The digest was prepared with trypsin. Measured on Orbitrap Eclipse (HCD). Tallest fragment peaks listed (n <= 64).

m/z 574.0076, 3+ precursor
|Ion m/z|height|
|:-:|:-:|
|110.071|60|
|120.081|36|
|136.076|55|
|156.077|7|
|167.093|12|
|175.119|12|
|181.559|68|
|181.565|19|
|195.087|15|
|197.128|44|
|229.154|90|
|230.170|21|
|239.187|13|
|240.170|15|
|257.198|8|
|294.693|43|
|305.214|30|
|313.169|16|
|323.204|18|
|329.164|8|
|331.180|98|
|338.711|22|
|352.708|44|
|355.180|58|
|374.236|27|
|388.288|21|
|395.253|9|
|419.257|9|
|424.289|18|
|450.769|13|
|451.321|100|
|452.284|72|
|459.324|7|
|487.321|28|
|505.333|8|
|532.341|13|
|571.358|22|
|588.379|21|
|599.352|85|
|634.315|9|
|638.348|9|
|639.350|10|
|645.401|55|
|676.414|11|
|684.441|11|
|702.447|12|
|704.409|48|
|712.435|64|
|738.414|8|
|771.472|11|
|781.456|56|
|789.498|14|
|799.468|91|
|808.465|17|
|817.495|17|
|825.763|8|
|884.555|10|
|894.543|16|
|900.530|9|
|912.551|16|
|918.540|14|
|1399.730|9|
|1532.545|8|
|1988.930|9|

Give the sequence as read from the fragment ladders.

Precursor m/z 574.0076, charge 3+, neutral mass 1719.001 Da.

y ions: C-terminus first, starting mass water plus a proton (19.018):
y1 451.321: +432.303 = K(+304.21)
y2 588.379: +137.058 = H
y3 645.401: +57.022 = G
y4 808.465: +163.064 = Y
Remaining mass between the last y ion and MH+: 911.54 = an open gap

The b ions, taken from the N-terminus, build up from a proton (1.007):
b1 452.284: +451.277 = F with the terminal +304.21
b2 599.352: +147.068 = F
b3 712.435: +113.083 = L/I
b4 799.468: +87.033 = S
b5 912.551: +113.083 = L/I

The matched peptide is [TMTpro]-FFLSLYGHK[TMTpro], calculated mass 1719.001 Da. These steps cannot tell L from I.

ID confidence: very high
Fragment annotation: [(110.071, "imm. H"), (120.081, "imm. F"), (136.076, "imm. Y"), (167.093, "internal GH-CO"), (195.087, "internal GH"), (294.693, "y2++"), (305.214, "tag ion"), (323.204, "y3++"), (424.289, "a1"), (451.321, "y1"), (452.284, "b1"), (571.358, "a2"), (588.379, "y2"), (599.352, "b2"), (645.401, "y3"), (684.441, "a3"), (712.435, "b3"), (771.472, "a4"), (781.456, "b4-H2O"), (799.468, "b4"), (808.465, "y4"), (884.555, "a5"), (894.543, "b5-H2O"), (912.551, "b5")]